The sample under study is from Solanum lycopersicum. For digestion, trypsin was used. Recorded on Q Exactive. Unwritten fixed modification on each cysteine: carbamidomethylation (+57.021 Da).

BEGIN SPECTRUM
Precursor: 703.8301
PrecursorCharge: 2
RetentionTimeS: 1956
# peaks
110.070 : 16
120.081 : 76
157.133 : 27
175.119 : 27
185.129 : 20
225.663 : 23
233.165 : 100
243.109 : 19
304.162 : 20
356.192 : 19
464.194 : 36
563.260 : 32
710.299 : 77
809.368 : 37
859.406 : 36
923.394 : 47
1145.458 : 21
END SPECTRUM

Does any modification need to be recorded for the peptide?
Yes, the peptide carries oxidation on M8.

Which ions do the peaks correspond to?
175.12	y1+
304.16	y2+
464.19	y3+
563.26	y4+
710.30	y5+
809.37	y6+
923.39	y7+
185.13	b2+
356.19	b4+
859.41	y7-CH4SO+
157.13	a2+
243.11	int(NQ)

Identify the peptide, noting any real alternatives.
LAGNQNVM[Oxidation]VCER
Est. probability: 0.99

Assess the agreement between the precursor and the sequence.
The m/z should be 703.8294 in theory, so the error is +1.0 ppm.

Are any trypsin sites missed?
Zero.